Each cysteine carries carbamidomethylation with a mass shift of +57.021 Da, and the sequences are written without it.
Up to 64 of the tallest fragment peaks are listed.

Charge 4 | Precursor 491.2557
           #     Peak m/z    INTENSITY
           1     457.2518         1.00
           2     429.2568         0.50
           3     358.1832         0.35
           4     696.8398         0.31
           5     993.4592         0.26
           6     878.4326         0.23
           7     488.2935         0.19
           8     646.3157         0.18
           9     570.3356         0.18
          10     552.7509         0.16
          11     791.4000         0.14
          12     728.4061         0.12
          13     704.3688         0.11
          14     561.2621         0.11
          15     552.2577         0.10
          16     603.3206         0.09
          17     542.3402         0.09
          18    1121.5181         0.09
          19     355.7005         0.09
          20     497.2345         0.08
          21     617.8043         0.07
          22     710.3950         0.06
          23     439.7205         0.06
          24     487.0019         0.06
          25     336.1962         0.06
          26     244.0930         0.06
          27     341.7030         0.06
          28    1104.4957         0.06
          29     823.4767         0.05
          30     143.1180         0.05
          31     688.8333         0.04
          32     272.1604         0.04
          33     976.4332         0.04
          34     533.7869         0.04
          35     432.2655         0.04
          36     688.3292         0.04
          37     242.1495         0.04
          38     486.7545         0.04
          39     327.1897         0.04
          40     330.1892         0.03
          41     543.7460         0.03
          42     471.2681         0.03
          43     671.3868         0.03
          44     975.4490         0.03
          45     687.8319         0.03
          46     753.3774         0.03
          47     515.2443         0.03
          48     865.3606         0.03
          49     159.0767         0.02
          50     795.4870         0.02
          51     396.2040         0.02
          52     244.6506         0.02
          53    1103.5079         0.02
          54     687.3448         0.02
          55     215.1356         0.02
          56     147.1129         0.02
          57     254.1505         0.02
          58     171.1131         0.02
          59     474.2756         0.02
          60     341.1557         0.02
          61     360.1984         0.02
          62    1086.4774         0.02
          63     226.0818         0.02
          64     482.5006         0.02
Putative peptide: RSNVLTGLQDSSTDNRAK (99%)
Modifications: none
Molecular formula: C78H136N28O31
Theoretical neutral mass: 1960.9926 Da
Explained intensity: 94%
Organism: Homo sapiens
Matched peaks: 457.2518 -> b4, 429.2568 -> a4, 358.1832 -> b3, 696.8398 -> y13++, 993.4592 -> y9, 878.4326 -> y8, 488.2935 -> y4, 646.3157 -> y12++, 570.3356 -> b5, 552.7509 -> y10-NH3++, 791.4000 -> y7, 728.4061 -> b7, 704.3688 -> y6, 561.2621 -> y10++, 552.2577 -> y10-H2O++, 603.3206 -> y5, 542.3402 -> a5, 1121.5181 -> y10, 355.7005 -> b7-H2O++, 497.2345 -> y9++, 617.8043 -> y11++, 710.3950 -> b7-H2O, 439.7205 -> y8++, 487.0019 -> parent-NH3++++, 336.1962 -> b6++, 244.0930 -> QD internal, 1104.4957 -> y10-NH3, 823.4767 -> b8-H2O, 143.1180 -> GL-CO internal, 688.8333 -> y13-NH3++ iso1, 272.1604 -> LTG internal, 976.4332 -> y9-NH3, 533.7869 -> b10-H2O++, 688.3292 -> y13-NH3++, 242.1495 -> LQ internal, 486.7545 -> parent-H2O++++, 327.1897 -> b6-H2O++, 330.1892 -> a3, 471.2681 -> y4-NH3, 671.3868 -> b6, 975.4490 -> y9-H2O, 687.8319 -> y13-H2O++, 753.3774 -> y14++, 159.0767 -> TG internal, 396.2040 -> y7++, 244.6506 -> y4++, 1103.5079 -> y10-H2O, 687.3448 -> y6-NH3, 147.1129 -> y1, 254.1505 -> LTG-H2O internal, 171.1131 -> GL internal, 341.1557 -> b3-NH3

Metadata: Sample from Homo sapiens. Sample conditions: strain: U2OS; extract: His10-SUMO-2 conjugate purification (denaturing). The sample was digested using trypsin. MS/MS fragmentation: HCD.